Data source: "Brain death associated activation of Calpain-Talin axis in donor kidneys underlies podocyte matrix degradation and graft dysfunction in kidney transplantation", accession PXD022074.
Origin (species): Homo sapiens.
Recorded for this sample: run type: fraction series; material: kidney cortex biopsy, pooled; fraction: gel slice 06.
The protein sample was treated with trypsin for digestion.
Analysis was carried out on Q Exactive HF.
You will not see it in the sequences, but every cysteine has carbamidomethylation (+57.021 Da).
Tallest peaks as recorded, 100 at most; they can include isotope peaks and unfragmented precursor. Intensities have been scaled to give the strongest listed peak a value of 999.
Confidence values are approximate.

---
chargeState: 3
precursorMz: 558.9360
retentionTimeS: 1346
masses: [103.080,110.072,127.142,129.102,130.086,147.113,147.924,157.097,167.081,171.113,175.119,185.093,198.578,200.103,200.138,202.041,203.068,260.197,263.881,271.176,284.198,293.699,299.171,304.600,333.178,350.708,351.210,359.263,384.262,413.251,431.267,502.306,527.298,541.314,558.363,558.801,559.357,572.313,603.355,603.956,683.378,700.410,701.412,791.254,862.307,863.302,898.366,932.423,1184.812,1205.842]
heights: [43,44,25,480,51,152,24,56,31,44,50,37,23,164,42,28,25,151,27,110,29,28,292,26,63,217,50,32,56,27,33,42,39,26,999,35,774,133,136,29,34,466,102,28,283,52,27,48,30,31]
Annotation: 147.113 [y1 +K]; 431.267 [y3 +QR]; 502.306 [y4 +A]; 603.355 [y5 +T]; 700.410 [y6 +P]; 350.708 [y6++]; 200.138 [b2 +AK]; 862.307 [b8]; 129.102 [y1-H2O]; 130.086 [y1-NH3]; 683.378 [y6-NH3]; 351.210 [y6++ isotope]; 701.412 [y6 isotope]
Assignment: AKDDDDSDIPTAQRK
Probability: 99%
PTMs: none | Matched intensity: 36% | Cleavages seen: 7 of 14 | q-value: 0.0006 | Protein: C-Jun-amino-terminal kinase-interacting protein 4 (SPAG9, O60271) | Residues: 487-501 | Neutral mass: 1673.786 Da | Order not shown by the fragments: A1-K2, D3-D8, Q13-R14